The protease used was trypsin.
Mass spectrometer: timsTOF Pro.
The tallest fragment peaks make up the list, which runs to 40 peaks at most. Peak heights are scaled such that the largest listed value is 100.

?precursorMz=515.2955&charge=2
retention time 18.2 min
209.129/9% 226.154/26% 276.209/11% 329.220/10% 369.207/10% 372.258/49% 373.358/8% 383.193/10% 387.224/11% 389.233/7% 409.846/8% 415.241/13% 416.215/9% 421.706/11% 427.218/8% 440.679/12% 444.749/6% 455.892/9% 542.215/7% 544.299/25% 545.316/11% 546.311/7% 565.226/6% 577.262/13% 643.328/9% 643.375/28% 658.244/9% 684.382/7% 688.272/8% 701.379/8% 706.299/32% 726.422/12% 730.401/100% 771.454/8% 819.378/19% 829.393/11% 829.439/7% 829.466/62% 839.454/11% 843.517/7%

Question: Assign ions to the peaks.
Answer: 372.258 is y3, 544.299 is y5, 643.375 is y6, 730.401 is y7, 829.466 is y8, 415.241 is y8^2, 387.224 is b4, 369.207 is b4-H2O, 226.154 is int. PK

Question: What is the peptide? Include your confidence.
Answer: SIVSVGDPKK (99%)

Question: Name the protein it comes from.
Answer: Serine/threonine-protein kinase PAK 1 (Pak1, P35465), residues 258 to 267; the same sequence is also encoded elsewhere (other genes: 1).

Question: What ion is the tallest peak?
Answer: The signal at m/z 730.401 is annotated y7: the last 7 residues (SVGDPKK), charge 1+.